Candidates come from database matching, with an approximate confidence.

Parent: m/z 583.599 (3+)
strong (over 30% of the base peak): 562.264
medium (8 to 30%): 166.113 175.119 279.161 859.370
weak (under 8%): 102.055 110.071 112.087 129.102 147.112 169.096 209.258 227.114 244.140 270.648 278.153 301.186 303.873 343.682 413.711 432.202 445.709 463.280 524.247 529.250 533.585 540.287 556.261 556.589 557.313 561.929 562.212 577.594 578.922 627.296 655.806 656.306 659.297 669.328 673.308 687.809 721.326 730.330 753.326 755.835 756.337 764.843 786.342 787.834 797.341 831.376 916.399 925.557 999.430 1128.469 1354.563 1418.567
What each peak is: 175.119 is y1 +R; 166.113 is y2 2+ +R; 557.313 is y4 +PE; 279.161 is y4 2+; 343.682 is y5 2+ +E; 445.709 is y7 2+ +GM(ox); 659.297 is y12 2+; 687.809 is y13 2+ +G; 753.326 is y14 2+ +M; 831.376 is y15 2+ +R; 244.140 is b2 +SR; 432.202 is b4 +MG; 529.250 is b5 +P; 673.308 is b7 +SG; 730.330 is b8 +G; 859.370 is b9 +E; 916.399 is b10 +G; 1418.567 is b14; 787.834 is b15 2+ +R; 540.287 is y4-NH3; 270.648 is y4-NH3 2+; 669.328 is y5-NH3; 413.711 is y7-CH4SO 2+; 627.296 is y12-CH4SO 2+; 655.806 is y13-CH4SO 2+; 721.326 is y14-CH4SO 2+; 227.114 is b2-NH3; 999.430 is b11-CH4SO; 1128.469 is b12-CH4SO; 1354.563 is b14-CH4SO; 562.264 is prec-CH4SO 3+; 577.594 is prec-H2O 3+; 102.055 is imm E; 112.087 is imm R-NH3; 656.306 is y13-CH4SO 2+ 13C
Sequences that fit:
#1 SRMGPSGGEGM(ox)EPERR	99%
Theoretical neutral mass: 1747.7730 Da
Protein's organism: Homo sapiens
Residues the ladder does not order: S6-G7, P13-E14

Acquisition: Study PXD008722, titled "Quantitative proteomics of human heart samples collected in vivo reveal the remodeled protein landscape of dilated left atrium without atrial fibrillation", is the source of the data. organism=Homo sapiens. The enzyme used for digestion was trypsin. Fragment spectra were generated by HCD and measured on Q Exactive.